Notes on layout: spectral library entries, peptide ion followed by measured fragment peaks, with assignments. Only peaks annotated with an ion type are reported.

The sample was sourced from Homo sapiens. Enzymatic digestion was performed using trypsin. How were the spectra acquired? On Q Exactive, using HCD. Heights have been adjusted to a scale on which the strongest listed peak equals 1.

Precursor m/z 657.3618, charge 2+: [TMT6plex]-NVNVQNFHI
120.081|0.33 "F immonium"
228.134|0.04 "internal VQ"
230.170|0.25 "intact tag"
243.109|0.07 "internal QN"
251.150|0.10 "y2-H2O"
257.140|0.05 "internal FH-CO"
269.161|0.54 "y2"
285.135|0.12 "internal FH"
316.218|0.06 "a1"
344.213|0.31 "b1"
415.287|0.14 "a2"
443.282|0.35 "b2"
529.329|0.06 "a3"
557.325|1.00 "b3"
756.461|0.08 "a5"
767.425|0.05 "b5-NH3"
784.451|0.47 "b5"
870.499|0.12 "a6"
881.469|0.10 "b6-NH3"
898.494|0.68 "b6"
1017.564|0.18 "a7"
1045.566|0.18 "b7"
Posterior probability: 99%

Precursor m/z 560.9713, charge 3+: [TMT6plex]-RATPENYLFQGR
120.081|0.36 "F immonium"
136.076|0.70 "Y immonium"
175.119|0.35 "y1"
230.170|1.00 "intact tag"
276.134|0.17 "internal FQ"
343.171|0.15 "y3-NH3"
360.198|0.25 "y3"
392.728|0.34 "b5^2+"
440.282|0.15 "b2-NH3"
449.750|0.71 "b6^2+"
507.267|0.92 "y4"
531.282|0.46 "b7^2+"
541.330|0.63 "b3-NH3"
555.299|0.21 "parent-NH3^3+"
587.824|0.29 "b8^2+"
620.351|0.68 "y5"
783.413|0.36 "y6"
784.458|0.18 "b5"
881.467|0.16 "b6-NH3"
897.457|0.34 "y7"
898.497|0.36 "b6"
1123.547|0.18 "y9"
Posterior probability: 99%

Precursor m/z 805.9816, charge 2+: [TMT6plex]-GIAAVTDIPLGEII
171.113|0.01 "internal AV"
183.149|0.21 "internal IP-CO"
187.072|0.01 "internal GE"
211.145|0.17 "internal IP"
230.171|0.02 "intact tag"
245.186|0.04 "y2"
268.166|0.19 "internal PLG"
287.192|0.02 "b1"
300.156|0.07 "internal LGE"
372.281|0.05 "a2"
397.208|0.26 "internal PLGE"
400.276|0.08 "b2"
471.314|0.15 "b3"
510.292|0.04 "internal PLGEI"
514.356|0.02 "a4"
542.351|0.28 "b4"
613.425|0.02 "a5"
641.420|0.19 "b5"
742.469|0.06 "b6"
839.483|0.04 "b7-H2O"
857.493|1.00 "b7"
942.583|0.06 "a8"
970.577|0.26 "b8"
Posterior probability: 99%

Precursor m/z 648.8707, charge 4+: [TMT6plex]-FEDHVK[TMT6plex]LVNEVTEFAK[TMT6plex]
120.081|0.32 "F immonium"
203.103|0.11 "internal TE-CO"
230.170|1.00 "intact tag"
231.098|0.12 "internal TE"
376.276|0.84 "y1"
379.687|0.59 "b4^2+"
405.569|0.92 "b6^3+"
429.221|0.15 "b5^2+"
443.264|0.59 "b7^3+"
447.313|0.92 "y2"
476.286|0.23 "b8^3+"
506.282|0.15 "b2"
514.301|0.43 "b9^3+"
557.315|0.46 "b10^3+"
594.382|0.73 "y3"
607.850|0.45 "b6^2+"
621.308|0.73 "b3"
664.392|0.32 "b7^2+"
684.461|0.10 "internal K[TMT6plex]LVN"
713.927|0.25 "b8^2+"
723.425|0.29 "y4"
758.365|0.29 "b4"
770.949|0.22 "b9^2+"
771.448|0.23 "b9^2+ 13C"
824.471|0.50 "y5"
835.469|0.34 "b10^2+"
Posterior probability: 99%

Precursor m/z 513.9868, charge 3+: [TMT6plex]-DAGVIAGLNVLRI
143.118|0.07 "internal GL-CO"
171.113|0.04 "internal GL"
186.124|0.06 "internal NV-CO"
214.118|0.05 "internal NV"
230.170|0.07 "intact tag"
271.176|0.06 "y2-NH3"
285.155|0.08 "internal GLN"
288.203|0.12 "y2"
327.203|0.03 "internal LNV"
345.197|0.08 "b1"
384.261|0.04 "y3-NH3"
388.240|0.04 "a2"
401.287|0.12 "y3"
416.234|0.09 "b2"
445.261|0.03 "a3"
473.255|0.69 "b3"
500.355|0.10 "y4"
544.329|0.40 "a4"
572.324|1.00 "b4"
597.372|0.04 "y5-NH3"
614.398|0.24 "y5"
657.412|0.04 "a5"
685.408|0.27 "b5"
727.483|0.05 "y6"
756.443|0.07 "b6"
784.503|0.25 "y7"
813.466|0.13 "b7"
855.540|0.20 "y8"
Posterior probability: 99%